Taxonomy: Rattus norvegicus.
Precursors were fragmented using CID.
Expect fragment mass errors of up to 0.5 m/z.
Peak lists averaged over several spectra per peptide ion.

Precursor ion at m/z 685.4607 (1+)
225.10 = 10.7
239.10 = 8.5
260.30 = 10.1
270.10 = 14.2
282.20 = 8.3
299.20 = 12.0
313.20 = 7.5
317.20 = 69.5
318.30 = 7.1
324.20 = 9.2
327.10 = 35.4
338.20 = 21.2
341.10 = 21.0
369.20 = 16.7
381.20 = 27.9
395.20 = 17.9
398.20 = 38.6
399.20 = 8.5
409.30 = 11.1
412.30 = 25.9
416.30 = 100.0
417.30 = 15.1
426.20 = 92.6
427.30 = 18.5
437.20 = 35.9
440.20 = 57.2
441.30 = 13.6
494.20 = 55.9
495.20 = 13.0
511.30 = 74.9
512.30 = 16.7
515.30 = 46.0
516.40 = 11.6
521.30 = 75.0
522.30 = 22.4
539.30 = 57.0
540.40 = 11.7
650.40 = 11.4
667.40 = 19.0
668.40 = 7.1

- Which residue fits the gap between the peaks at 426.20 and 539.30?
  Spacing 113.10 -> leucine or isoleucine (L/I), residue mass 113.08.

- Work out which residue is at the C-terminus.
  K (lysine).

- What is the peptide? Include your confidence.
  GIVVGIK (near certain)

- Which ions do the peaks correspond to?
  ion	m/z
b3+	270.10
y3-H2O+	299.20
y3+	317.20
b4+	369.20
a5+	398.20
y4+	416.30
y4+ 13C	417.30
b5+	426.20
b5+ 13C	427.30
a6+	511.30
y5+	515.30
y5+ 13C	516.40
b6-H2O+	521.30
b6-H2O+ 13C	522.30
b6+	539.30
b6+ 13C	540.40
p-H2O+	667.40